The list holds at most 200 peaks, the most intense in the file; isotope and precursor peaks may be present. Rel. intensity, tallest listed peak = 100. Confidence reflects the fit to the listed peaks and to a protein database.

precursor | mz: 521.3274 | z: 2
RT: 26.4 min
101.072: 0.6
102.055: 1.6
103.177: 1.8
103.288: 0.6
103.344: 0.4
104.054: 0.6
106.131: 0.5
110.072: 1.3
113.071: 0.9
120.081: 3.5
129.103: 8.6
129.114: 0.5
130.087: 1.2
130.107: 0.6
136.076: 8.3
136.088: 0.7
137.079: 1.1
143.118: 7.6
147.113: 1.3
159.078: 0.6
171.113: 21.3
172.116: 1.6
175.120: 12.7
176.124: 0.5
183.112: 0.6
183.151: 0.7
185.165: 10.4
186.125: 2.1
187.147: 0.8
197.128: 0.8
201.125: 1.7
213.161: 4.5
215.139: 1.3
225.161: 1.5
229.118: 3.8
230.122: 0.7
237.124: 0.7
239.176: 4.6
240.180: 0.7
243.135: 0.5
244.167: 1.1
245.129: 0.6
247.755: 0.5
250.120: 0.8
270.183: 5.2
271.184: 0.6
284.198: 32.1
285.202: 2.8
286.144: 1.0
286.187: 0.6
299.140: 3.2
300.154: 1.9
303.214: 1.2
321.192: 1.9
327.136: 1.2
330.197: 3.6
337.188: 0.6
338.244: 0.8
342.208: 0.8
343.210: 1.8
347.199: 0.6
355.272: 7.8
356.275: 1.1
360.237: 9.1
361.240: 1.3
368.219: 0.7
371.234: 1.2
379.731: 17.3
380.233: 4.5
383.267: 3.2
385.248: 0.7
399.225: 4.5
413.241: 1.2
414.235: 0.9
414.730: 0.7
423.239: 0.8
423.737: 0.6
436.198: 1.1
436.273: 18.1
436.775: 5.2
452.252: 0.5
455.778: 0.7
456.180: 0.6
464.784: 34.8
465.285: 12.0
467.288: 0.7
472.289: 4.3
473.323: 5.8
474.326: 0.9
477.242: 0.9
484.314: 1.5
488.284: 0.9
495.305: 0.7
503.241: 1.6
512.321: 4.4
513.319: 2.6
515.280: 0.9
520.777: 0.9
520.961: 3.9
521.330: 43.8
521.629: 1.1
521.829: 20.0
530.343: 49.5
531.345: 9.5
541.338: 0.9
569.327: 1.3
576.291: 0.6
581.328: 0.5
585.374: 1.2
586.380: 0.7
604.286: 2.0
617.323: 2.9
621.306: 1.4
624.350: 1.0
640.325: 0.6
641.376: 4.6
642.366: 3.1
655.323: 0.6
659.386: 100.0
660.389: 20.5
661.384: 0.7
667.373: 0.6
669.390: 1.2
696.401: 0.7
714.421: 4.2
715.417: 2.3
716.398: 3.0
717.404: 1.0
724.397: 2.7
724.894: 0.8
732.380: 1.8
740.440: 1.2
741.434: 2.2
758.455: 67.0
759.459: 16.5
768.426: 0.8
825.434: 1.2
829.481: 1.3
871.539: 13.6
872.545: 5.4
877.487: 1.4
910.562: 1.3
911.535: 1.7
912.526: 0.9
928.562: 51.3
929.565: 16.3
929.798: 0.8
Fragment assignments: 175.120 = y(1), 303.214 = y(2), 360.237 = y(3), 473.323 = y(4), 530.343 = y(5), 659.386 = y(6), 330.197 = y(6)++, 758.455 = y(7), 379.731 = y(7)++, 871.539 = y(8), 436.273 = y(8)++, 928.562 = y(9), 464.784 = y(9)++, 171.113 = b(2), 284.198 = b(3), 383.267 = b(4), 569.327 = b(6), 285.202 = y(2)-H2O, 286.187 = y(2)-NH3, 343.210 = y(3)-NH3, 641.376 = y(6)-H2O, 642.366 = y(6)-NH3, 321.192 = y(6)-H2O++, 740.440 = y(7)-H2O, 741.434 = y(7)-NH3, 911.535 = y(9)-NH3, 455.778 = y(9)-H2O++, 143.118 = a(2), 355.272 = a(4), 541.338 = a(6), 512.321 = precursor-H2O++, 521.330 = precursor++, 185.165 = internal LV-CO, 186.125 = internal GK, 201.125 = internal VE-CO, 213.161 = internal LV, 229.118 = internal VE, 270.183 = internal GLV, 399.225 = internal GLVE, 102.055 = E immonium, 129.114 = R immonium, 172.116 = b(2) iso1, 176.124 = y(1) iso1, 230.122 = internal VE iso1, 271.184 = internal GLV iso1, 356.275 = a(4) iso1, 361.240 = y(3) iso1, 380.233 = y(7)++ iso1, 436.775 = y(8)++ iso1, 465.285 = y(9)++ iso1, 474.326 = y(4) iso1, 521.829 = precursor++ iso1, 531.345 = y(5) iso1, 660.389 = y(6) iso1, 759.459 = y(7) iso1, 872.545 = y(8) iso1, 929.565 = y(9) iso1
Peptide: IGLVEGLGKR
Probability correct: 0.99
Alternatives: none
Mods: none
Calculated monoisotopic mass: 1040.6342 Da
Precursor error: +5.8 ppm
Explained intensity: 84%
Source protein: Formate--tetrahydrofolate ligase (fhs, A0A1M6DXT7)
Cleavage: one end was not made by the enzyme
Order taken from the database: none

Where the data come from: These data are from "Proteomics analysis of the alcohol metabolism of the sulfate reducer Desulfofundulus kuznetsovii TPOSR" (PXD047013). Sample from Desulfofundulus sp. TPOSR. The sample: strain: TPOSR (DSM 110707); genome: GCF_011393055.1; material: cells; treatment: lactate (20 mM) as electron donor; time: mid-exponential phase. Digested with trypsin. These are HCD spectra acquired on Orbitrap Exploris 480.